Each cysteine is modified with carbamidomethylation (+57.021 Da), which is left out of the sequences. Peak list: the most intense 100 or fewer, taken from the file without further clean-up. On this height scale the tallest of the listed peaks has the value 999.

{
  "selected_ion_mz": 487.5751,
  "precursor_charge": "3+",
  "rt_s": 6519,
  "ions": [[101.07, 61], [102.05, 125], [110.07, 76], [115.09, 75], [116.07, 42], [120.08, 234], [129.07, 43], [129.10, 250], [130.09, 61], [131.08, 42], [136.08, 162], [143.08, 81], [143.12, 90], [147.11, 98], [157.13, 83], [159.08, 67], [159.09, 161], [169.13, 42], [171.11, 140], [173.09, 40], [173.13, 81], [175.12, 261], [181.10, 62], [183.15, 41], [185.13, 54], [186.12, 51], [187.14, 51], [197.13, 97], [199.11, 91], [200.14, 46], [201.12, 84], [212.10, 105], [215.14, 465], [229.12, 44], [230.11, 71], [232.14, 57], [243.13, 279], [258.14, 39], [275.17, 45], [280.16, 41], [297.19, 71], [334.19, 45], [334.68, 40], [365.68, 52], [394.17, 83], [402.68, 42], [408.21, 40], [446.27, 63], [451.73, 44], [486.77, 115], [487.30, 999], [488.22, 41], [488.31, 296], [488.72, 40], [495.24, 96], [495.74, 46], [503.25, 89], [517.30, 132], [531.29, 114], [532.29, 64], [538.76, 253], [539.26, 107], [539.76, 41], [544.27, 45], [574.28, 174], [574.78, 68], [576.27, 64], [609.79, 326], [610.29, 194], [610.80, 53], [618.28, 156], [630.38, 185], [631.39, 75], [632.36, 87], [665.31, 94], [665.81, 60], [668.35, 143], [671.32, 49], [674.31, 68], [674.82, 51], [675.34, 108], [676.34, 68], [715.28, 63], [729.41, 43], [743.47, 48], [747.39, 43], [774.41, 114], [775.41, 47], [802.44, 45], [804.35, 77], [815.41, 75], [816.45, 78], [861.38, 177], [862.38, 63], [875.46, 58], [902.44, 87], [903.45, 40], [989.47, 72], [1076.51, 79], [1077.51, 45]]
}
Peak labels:
m/z 175.12: y1
m/z 531.29: y4
m/z 668.35: y5
m/z 334.68: y5++
m/z 815.41: y6
m/z 408.21: y6++
m/z 902.44: y7
m/z 451.73: y7++
m/z 989.47: y8
m/z 495.24: y8++
m/z 1076.51: y9
m/z 538.76: y9++
m/z 574.28: y10++
m/z 609.79: y11++
m/z 243.13: b2
m/z 665.31: y12-H2O++
m/z 215.14: a2
m/z 212.10: int. AAS-H2O
m/z 230.11: int. AAS
m/z 102.05: imm(E)
m/z 110.07: imm(H)
m/z 120.08: imm(F)
m/z 495.74: y8++ iso1
m/z 532.29: y4 iso1
m/z 539.26: y9++ iso1
m/z 539.76: y9++ iso2
m/z 574.78: y10++ iso1
m/z 610.29: y11++ iso1
m/z 610.80: y11++ iso2
m/z 903.45: y7 iso1
m/z 1077.51: y9 iso1
Peptide: LEAASSSFHNLER (firm)
Modified residues: none
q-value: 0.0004
Precursor neutral mass: 1459.703 Da

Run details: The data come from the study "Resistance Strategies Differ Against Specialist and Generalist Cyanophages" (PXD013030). Peptides were generated by digestion with trypsin. Spectra were recorded on Q Exactive using HCD fragmentation.